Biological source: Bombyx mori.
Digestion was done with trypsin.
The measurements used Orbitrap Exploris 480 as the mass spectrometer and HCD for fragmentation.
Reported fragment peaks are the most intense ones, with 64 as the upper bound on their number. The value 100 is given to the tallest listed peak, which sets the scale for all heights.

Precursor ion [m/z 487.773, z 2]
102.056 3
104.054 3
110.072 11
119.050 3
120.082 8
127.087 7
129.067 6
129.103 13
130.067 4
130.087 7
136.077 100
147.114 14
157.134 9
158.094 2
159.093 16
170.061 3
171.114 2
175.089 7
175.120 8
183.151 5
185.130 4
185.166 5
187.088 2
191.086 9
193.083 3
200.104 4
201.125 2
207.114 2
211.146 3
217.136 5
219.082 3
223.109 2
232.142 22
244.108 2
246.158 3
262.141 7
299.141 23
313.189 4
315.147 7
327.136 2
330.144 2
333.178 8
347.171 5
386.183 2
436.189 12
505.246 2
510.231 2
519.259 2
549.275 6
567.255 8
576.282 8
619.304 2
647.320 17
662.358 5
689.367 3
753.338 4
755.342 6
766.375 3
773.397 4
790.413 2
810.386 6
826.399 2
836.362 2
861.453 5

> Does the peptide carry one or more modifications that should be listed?
Yes, namely carbamidomethylation on C6.

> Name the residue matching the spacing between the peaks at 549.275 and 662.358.
The separation is 113.083, consistent with leucine or isoleucine (L/I) at residue mass 113.084.

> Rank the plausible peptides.
IAQLIC[+57.0215]EK
P(correct): 0.99

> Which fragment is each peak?
102.056 E immonium | 129.103 y1-H2O | 130.087 y1-NH3 | 147.114 y1 | 157.134 a2 | 185.130 b2 | 313.189 b3 | 436.189 y3 | 549.275 y4 | 662.358 y5 | 773.397 y6-NH3 | 790.413 y6 | 861.453 y7

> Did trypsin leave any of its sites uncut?
No, none.

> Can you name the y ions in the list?
y1, y3, y4, y5, y6 and y7.

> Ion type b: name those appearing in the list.
b2 and b3.

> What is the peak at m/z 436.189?
The peak at m/z 436.189 is the ion y3, which here means the last 3 residues (CEK), charge 1+.